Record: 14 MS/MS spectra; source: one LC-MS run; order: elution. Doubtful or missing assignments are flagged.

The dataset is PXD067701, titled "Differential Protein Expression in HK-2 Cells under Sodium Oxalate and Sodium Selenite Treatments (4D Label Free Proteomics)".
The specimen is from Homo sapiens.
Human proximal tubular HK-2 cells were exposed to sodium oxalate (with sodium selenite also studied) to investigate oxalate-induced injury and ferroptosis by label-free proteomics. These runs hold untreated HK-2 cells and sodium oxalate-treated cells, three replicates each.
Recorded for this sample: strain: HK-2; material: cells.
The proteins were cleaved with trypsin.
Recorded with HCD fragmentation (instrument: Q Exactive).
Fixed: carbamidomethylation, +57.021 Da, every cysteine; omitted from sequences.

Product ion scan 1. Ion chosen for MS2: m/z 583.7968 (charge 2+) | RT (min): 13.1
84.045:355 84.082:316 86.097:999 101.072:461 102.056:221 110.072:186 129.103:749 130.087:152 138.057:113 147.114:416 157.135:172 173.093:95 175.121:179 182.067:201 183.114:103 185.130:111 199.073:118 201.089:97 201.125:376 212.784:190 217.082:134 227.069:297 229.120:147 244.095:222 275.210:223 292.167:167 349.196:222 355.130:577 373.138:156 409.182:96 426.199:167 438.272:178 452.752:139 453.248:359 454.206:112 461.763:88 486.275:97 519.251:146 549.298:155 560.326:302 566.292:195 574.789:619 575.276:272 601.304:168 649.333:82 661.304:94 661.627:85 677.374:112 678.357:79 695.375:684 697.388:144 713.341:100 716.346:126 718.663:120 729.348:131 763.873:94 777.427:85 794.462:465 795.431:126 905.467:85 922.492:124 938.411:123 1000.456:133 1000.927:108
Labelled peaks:
- y1 +K, 147.114
- y2 +K, 275.210
- y3 +Y, 438.272
- y5 +EQ, 695.375
- y7 +QV, 922.492
- b3 +EDQ, 373.138
- y1-H2O, 129.103
- y1-NH3, 130.087
- y4-NH3, 549.298
- y5-H2O, 677.374
- y5-NH3, 678.357
- y6-NH3, 777.427
- y7-NH3, 905.467
- y7-H2O^2+, 452.752
- y7-NH3^2+, 453.248
- b2-H2O, 227.069
- b3-H2O, 355.130
- a1, 102.056
- a2, 217.082
- p-H2O^2+, 574.789
- p-NH3^2+, 575.276
- imm. E-H2O, 84.045
- imm. K-NH3, 84.082
- imm. Q, 101.072
Proposed sequence: EDQVEQYKK
Est. probability: 0.99
PTMs: none
Matched intensity: 50%
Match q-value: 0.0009
Protein match: Prelamin-A/C (LMNA, P02545)

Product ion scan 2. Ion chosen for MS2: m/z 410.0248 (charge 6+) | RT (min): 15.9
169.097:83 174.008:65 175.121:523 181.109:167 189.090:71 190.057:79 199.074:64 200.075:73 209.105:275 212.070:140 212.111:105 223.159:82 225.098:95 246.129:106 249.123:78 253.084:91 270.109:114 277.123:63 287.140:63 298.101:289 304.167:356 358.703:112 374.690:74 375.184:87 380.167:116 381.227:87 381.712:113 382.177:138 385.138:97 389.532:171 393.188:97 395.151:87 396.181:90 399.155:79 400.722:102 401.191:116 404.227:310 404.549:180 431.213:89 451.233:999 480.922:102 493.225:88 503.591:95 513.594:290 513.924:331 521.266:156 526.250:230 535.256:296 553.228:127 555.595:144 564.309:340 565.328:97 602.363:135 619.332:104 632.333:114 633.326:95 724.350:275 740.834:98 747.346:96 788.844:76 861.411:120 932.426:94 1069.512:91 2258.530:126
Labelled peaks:
- y1 +R, 175.121
- y2 +E, 304.167
- y3 +F, 451.233
- y4 +L, 564.309
- y5 +C, 724.350
- y6 +H, 861.411
- y6^2+, 431.213
- y7 +A, 932.426
- y8 +H, 1069.512
- y8^2+, 535.256
- y12^3+, 526.250
- b3 +TCH, 399.155
- b3^2+, 200.075
- y2-NH3, 287.140
- int(HSPA), 393.188
- int(PCH), 395.151
Proposed sequence: TCHSPAHSPCHIHAHCLFER with an M+1 precursor
Est. probability: 0.99
PTMs: only the fixed ones
Matched intensity: 39%
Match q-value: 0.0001
Protein match: Thrombospondin-3 (THBS3, P49746)

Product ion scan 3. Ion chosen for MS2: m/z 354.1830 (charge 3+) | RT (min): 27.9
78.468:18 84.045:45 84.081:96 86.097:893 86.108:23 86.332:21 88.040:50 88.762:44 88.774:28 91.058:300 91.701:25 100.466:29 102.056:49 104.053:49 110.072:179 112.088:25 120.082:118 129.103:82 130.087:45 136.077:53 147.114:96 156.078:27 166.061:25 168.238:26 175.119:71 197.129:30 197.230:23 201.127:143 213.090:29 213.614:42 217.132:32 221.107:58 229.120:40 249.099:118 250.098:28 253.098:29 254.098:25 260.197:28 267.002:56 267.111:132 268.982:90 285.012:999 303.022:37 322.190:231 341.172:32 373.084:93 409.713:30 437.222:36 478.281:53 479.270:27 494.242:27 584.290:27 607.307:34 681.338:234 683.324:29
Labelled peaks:
- y1 +R, 175.119
- y2 +F, 322.190
- y3 +D, 437.222
- y4 +F, 584.290
- y5 +P, 681.338
- y5^2+, 341.172
- imm. E-H2O, 84.045
- imm. L/I, 86.097
- imm. D, 88.040
- imm. E, 102.056
- imm. H, 110.072
- imm. R-NH3, 112.088
- imm. F, 120.082
Proposed sequence: LEHPFDFR
Est. probability: 0.98
PTMs: none
Matched intensity: 38%
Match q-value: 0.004
Protein match: Sphingosine-1-phosphate lyase 1 (SGPL1, O95470)

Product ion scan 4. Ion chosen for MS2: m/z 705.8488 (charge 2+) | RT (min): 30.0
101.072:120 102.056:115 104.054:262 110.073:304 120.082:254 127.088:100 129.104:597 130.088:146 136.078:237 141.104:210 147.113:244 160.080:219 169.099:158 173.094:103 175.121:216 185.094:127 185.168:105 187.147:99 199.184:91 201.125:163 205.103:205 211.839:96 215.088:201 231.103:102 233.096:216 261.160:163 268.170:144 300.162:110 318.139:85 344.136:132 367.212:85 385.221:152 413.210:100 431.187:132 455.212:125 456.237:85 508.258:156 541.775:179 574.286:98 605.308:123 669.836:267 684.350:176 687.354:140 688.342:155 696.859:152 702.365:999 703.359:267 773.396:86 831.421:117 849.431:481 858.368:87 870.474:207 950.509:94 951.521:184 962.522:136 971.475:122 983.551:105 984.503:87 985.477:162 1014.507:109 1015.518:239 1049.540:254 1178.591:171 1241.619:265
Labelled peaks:
- y1 +K, 147.113
- y3 +HT, 385.221
- y5 +GY, 605.308
- y6 +P, 702.365
- y7 +F, 849.431
- y8 +L, 962.522
- y9 +S, 1049.540
- y10 +E, 1178.591
- b2 +MT, 233.096
- y1-H2O, 129.104
- y1-NH3, 130.088
- y3-H2O, 367.212
- y6-H2O, 684.350
- y7-H2O, 831.421
- b2-H2O, 215.088
- b3-H2O, 344.136
- a2, 205.103
- int(SL), 201.125
- int(LF), 261.160
- imm. E, 102.056
- imm. M, 104.054
- imm. H, 110.073
- imm. F, 120.082
- imm. Y, 136.078
Proposed sequence: MTESLFPGYHTK
Est. probability: 0.99
PTMs: none
Matched intensity: 51%
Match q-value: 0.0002
Protein match: Multifunctional procollagen lysine hydroxylase and glycosyltransferase LH3 (PLOD3, O60568)

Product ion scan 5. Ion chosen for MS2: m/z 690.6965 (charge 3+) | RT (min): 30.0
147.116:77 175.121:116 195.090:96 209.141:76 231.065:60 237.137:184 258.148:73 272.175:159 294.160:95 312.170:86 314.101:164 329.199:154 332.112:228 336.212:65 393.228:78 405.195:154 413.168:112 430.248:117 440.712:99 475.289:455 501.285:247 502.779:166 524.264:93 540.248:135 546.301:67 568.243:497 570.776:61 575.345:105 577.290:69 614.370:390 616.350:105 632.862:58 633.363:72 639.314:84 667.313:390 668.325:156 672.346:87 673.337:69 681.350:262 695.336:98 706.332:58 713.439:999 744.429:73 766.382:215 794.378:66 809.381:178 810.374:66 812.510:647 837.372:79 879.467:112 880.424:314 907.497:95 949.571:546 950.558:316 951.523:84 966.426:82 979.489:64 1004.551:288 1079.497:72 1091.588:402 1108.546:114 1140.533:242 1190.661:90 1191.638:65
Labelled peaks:
- y1 +K, 147.116
- y6, 744.429
- y7 +Y, 907.497
- y8 +P, 1004.551
- y8^2+, 502.779
- y9 +S, 1091.588
- y9^2+, 546.301
- y10 +V, 1190.661
- b2 +GH, 195.090
- b3 +V, 294.160
- b4 +V, 393.228
- b7 +MGN, 695.336
- b8 +N, 809.381
- b8^2+, 405.195
- b9 +A, 880.424
- b9^2+, 440.712
- b10 +V, 979.489
- y2-H2O, 258.148
Proposed sequence: GHVVMGNNAVSPYQQVIEK
Est. probability: 0.99
PTMs: none
Matched intensity: 23%
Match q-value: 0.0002
Protein match: Eukaryotic translation initiation factor 3 subunit E (EIF3E, P60228)

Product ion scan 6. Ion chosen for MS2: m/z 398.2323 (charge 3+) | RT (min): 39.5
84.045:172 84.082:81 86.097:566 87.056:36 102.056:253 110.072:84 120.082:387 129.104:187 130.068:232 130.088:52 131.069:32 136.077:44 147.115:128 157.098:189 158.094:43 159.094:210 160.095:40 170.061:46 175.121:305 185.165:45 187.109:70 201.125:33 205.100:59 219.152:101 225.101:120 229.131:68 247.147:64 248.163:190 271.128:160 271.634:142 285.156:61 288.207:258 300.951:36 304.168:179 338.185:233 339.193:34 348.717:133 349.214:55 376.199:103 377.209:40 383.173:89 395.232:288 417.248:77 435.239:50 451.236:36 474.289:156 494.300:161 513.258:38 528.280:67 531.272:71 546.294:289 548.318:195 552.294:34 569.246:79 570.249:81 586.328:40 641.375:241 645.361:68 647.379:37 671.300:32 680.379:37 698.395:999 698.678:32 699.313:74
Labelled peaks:
- y1 +R, 175.121
- y2 +L, 288.207
- y3 +E, 417.248
- y4 +E, 546.294
- y5 +V, 645.361
- b2 +SH, 225.101
- b3 +L, 338.185
- b4 +P, 435.239
- b5 +L, 548.318
- y1-NH3, 158.094
- y4-H2O, 528.280
- imm. E-H2O, 84.045
- imm. L/I, 86.097
- imm. E, 102.056
- imm. H, 110.072
Proposed sequence: SHLPLVEELR
Est. probability: 0.99
PTMs: none
Matched intensity: 33%
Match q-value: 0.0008
Protein match: DNA replication licensing factor MCM2 (MCM2, P49736)

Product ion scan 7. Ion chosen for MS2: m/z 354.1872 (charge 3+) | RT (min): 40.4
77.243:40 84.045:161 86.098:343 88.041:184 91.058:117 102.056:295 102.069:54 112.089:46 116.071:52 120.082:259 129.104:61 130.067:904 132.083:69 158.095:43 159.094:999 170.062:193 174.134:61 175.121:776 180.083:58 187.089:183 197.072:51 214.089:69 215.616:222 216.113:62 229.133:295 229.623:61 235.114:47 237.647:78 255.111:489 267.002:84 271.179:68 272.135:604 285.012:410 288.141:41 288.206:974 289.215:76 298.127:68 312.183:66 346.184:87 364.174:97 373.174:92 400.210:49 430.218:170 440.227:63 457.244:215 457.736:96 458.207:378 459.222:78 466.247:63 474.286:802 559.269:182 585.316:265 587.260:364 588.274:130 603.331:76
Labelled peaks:
- y1 +R, 175.121
- y2 +L, 288.206
- y3 +W, 474.286
- y3^2+, 237.647
- y4 +E, 603.331
- b2 +DR, 272.135
- b4 +WE, 587.260
- y1-NH3, 158.095
- y2-NH3, 271.179
- y3-NH3^2+, 229.133
- y4-H2O, 585.316
- b2-NH3, 255.111
- a1, 88.041
- a3, 430.218
- a4, 559.269
- imm. E-H2O, 84.045
- imm. L/I, 86.098
- imm. E, 102.056
- imm. R-NH3, 112.089
- imm. W, 159.094
Proposed sequence: DRWEWLR
Est. probability: 0.98
PTMs: none
Matched intensity: 61%
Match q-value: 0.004
Protein match: Spectrin beta chain, non-erythrocytic 1 (SPTBN1, Q01082)

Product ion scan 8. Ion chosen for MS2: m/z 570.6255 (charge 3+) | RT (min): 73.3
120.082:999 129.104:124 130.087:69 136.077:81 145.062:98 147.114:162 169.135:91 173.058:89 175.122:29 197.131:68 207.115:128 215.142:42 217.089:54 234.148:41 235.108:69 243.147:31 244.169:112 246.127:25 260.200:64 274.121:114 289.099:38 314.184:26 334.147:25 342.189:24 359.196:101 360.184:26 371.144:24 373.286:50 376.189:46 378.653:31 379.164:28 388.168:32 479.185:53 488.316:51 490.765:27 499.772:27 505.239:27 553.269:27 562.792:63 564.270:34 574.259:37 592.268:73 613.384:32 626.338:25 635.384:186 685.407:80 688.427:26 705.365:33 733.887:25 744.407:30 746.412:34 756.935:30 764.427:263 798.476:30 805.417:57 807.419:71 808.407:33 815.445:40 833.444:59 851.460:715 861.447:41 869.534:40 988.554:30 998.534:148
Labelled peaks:
- y1 +K, 147.114
- y2 +S, 234.148
- y6, 688.427
- y8 +YH, 988.554
- y12^2+, 733.887
- b2 +DG, 173.058
- y1-H2O, 129.104
- y1-NH3, 130.087
- a2, 145.062
- imm. Y, 136.077
Proposed sequence: DGASEYVYHLVIESK
Est. probability: 0.85
Runners-up: another sequence or form (0.15)
PTMs: none
Matched intensity: 14%
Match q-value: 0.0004
Protein match: Receptor-type tyrosine-protein phosphatase eta (PTPRJ, Q12913)

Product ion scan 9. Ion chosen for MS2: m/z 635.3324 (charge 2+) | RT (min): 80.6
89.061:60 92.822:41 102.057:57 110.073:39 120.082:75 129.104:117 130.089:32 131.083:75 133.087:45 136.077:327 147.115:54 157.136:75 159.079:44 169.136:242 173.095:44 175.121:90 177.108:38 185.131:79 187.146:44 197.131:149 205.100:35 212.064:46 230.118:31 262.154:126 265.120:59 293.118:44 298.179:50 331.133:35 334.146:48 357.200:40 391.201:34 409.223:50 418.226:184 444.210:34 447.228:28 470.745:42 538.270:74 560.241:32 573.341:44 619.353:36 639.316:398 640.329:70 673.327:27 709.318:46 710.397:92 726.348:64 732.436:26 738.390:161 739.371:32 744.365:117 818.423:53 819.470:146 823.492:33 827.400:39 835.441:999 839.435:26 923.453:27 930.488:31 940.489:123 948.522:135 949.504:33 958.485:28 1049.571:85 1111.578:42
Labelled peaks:
- y1 +K, 147.115
- y5, 619.353
- y6 +L, 732.436
- y7 +S, 819.470
- y8 +E, 948.522
- y9 +Y, 1111.578
- b2 +SA, 159.079
- y1-H2O, 129.104
- y1-NH3, 130.089
- y8-H2O, 930.488
- a2, 131.083
- imm. E, 102.057
- imm. Y, 136.077
Proposed sequence: SAYESLMEIVK
Est. probability: 0.95
PTMs: none
Matched intensity: 20%
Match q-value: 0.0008
Protein match: Importin subunit beta-1 (KPNB1, Q14974)

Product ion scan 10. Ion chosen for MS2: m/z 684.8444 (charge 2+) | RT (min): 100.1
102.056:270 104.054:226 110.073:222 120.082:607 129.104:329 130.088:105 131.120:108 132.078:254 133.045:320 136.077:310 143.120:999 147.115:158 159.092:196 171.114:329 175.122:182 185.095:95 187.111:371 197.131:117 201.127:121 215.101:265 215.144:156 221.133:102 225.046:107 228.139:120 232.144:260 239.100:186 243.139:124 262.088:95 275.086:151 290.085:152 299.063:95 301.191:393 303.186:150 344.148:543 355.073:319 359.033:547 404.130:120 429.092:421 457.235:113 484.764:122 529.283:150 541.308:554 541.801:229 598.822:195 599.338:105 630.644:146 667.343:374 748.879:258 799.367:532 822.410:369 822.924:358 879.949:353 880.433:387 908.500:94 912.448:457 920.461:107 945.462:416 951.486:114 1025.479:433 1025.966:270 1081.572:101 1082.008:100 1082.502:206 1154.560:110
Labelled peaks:
- y1 +R, 175.122
- y6, 799.367
- y7 +L, 912.448
- y9 +EI, 1154.560
- b2 +DV, 215.101
- b3 +E, 344.148
- b4 +I, 457.235
- a2, 187.111
- imm. E, 102.056
- imm. M, 104.054
- imm. C(cam), 133.045
- imm. Y, 136.077
Proposed sequence: DVEILGYCMLR
Est. probability: 0.98
PTMs: only the fixed ones
Matched intensity: 23%
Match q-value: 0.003
Protein match: Serine/threonine-protein kinase VRK2 (VRK2, Q86Y07)

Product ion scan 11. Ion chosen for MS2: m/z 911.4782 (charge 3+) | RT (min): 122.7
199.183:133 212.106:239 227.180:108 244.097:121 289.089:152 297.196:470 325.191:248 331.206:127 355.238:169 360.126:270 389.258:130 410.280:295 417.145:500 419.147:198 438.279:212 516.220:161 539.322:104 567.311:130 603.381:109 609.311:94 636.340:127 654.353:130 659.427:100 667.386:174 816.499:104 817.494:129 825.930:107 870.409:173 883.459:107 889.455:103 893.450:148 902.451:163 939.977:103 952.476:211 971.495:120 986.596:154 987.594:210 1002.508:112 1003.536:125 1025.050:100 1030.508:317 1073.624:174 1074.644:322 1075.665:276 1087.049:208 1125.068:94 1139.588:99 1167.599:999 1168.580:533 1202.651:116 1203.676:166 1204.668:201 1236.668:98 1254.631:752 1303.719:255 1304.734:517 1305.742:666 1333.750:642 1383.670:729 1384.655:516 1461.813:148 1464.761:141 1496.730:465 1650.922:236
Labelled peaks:
- y3 +PSK, 331.206
- y6 +LSK, 659.427
- y9 +DLV, 986.596
- y12 +PSY, 1333.750
- y12^2+, 667.386
- y15^2+ +GEM, 825.930
- y17^2+ +DI, 939.977
- y19^2+ +GI, 1025.050
- b2 +IL, 227.180
- b3 +Q, 355.238
- b11, 1139.588
- b14 +EMP, 1496.730
- b4-CH4SO, 438.279
- a2, 199.183
Proposed sequence: ILQM[Oxidation]AE[Dehydrated]GIDIGEMPSYDLVLSKPSK
Est. probability: 0.35
Runners-up: another sequence or form (0.65)

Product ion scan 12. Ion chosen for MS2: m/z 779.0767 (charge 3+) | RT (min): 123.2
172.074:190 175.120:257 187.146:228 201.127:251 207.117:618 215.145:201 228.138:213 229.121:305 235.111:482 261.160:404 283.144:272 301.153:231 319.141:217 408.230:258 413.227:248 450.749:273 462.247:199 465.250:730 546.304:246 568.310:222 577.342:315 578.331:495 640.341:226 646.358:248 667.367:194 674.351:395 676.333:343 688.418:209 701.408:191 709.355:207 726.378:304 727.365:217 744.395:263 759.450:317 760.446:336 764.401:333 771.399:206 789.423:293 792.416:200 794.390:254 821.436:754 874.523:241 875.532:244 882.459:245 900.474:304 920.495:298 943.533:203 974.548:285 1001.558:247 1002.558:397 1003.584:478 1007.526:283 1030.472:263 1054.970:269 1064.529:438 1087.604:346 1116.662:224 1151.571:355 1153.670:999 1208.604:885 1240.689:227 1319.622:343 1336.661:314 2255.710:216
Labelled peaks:
- y2 +NK, 261.160
- y3 +F, 408.230
- y4 +G, 465.250
- y5 +L, 578.331
- y6 +W, 764.401
- y7 +G, 821.436
- y8 +W, 1007.526
- y9 +G, 1064.529
- y10 +S, 1151.571
- y11 +G, 1208.604
- y12 +Q, 1336.661
- b2 +EK[Carbamyl], 301.153
- b7, 744.395
- b9 +VG, 900.474
- b9^2+, 450.749
- y12-NH3, 1319.622
- y13-H2O^2+, 709.355
- b2-H2O, 283.144
- b5-H2O, 568.310
- b6-NH3, 640.341
- b7-H2O, 726.378
- b7-NH3, 727.365
- b8-H2O^2+, 413.227
- b9-H2O, 882.459
- int(VQ), 228.138
- int(GFN), 319.141
Proposed sequence: EK[Carbamyl]LTAASVGVQGSGWGWLGFNK
Est. probability: 0.85
Runners-up: another sequence or form (0.15)
PTMs: carbamylation on K2
Matched intensity: 44%
Protein match: Superoxide dismutase [Mn], mitochondrial (SOD2, P04179)

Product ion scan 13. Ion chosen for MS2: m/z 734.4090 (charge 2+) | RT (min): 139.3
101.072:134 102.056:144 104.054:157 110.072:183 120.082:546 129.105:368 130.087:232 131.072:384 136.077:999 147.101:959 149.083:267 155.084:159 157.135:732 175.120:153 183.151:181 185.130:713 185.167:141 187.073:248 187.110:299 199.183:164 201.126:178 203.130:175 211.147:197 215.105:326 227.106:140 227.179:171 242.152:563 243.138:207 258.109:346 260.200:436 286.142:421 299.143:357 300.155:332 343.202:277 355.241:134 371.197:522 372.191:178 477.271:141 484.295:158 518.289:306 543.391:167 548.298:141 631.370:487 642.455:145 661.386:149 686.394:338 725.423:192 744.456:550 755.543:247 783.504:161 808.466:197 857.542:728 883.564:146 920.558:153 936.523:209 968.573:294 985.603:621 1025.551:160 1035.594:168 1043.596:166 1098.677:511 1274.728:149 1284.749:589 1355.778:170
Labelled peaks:
- y5, 477.271
- y6 +A, 548.298
- y7 +L, 661.386
- y8 +F, 808.466
- y9 +Q, 936.523
- y10 +V, 1035.594
- b2 +DV, 215.105
- b3 +A, 286.142
- y1-H2O, 129.105
- y1-NH3, 130.087
- a2, 187.110
- imm. Q, 101.072
- imm. F, 120.082
Proposed sequence: DVAFVQFLASVSGK
Est. probability: 0.95
PTMs: none
Matched intensity: 17%
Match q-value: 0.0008

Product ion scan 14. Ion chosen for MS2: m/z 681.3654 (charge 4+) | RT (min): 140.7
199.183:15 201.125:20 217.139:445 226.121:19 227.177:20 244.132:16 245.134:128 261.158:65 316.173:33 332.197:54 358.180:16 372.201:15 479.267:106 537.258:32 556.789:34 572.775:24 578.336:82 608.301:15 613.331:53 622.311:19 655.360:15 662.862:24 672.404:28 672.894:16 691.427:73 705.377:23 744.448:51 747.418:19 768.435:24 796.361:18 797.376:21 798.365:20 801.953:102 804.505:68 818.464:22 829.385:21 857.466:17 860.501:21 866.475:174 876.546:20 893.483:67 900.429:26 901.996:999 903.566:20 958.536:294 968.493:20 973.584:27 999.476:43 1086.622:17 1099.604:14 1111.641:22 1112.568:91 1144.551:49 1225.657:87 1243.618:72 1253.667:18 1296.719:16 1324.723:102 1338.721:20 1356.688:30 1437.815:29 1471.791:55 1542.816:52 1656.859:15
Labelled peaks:
- y2 +NK, 261.158
- y3 +A, 332.197
- y4 +F, 479.267
- y5 +V, 578.336
- y6 +L, 691.427
- y7 +L, 804.505
- y8 +V, 903.566
- y13^2+, 744.448
- y14^2+ +D, 801.953
- y15^2+ +E, 866.475
- y16^2+ +A, 901.996
- y17^2+ +L, 958.536
- y2-NH3, 244.132
- y15-H2O^2+, 857.466
- y16-NH3^2+, 893.483
- int(LL-CO), 199.183
- int(LM-CO), 217.139
- int(LL), 227.177
- int(LM), 245.134
Proposed sequence: EELMRM[Oxidation]LAEDELRDAVLLVFANK with an M+1 precursor
Est. probability: 0.50
Runners-up: EELM[Oxidation]RMLAEDELRDAVLLVFANK with an M+1 precursor (0.45)
Same sequence; the site is what is uncertain.